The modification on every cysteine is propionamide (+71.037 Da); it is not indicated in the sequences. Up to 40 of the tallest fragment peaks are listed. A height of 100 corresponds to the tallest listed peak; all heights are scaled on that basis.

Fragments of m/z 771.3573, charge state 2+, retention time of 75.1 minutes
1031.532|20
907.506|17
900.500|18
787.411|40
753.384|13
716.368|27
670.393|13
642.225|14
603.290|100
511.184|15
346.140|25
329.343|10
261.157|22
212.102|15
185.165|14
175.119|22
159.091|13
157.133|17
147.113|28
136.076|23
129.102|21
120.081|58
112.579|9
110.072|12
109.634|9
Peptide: DTFM(ox)MIALPNMNK
Chance of being right: 0.90
Monoisotopic mass: 1540.7088 Da; Backbone bonds with an ion: 7 of 12; From protein: Kynurenine 3-monooxygenase (KMO, A0A3Q1M294); Measured neutral mass: 1540.700 Da
Assignments: y1 (147.113) | y2 (261.157) | y5 (603.290) | y6 (716.368) | y7 (787.411) | y8 (900.500) | y9 (1031.532) | b4 (511.184) | b5 (642.225) | y1-18 (129.102) | b3-18 (346.140) | int PN (212.102) | Imm-F (120.081)

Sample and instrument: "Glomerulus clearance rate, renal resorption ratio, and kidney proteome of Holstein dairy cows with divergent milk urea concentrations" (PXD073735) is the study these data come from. The origin of the sample is Bos taurus. Conditions of this sample: strain: German Holstein; material: kidney cortex and medulla; medium: total mixed ration, 15% crude protein. Proteins were cut into peptides with trypsin. The data come from Q Exactive HF.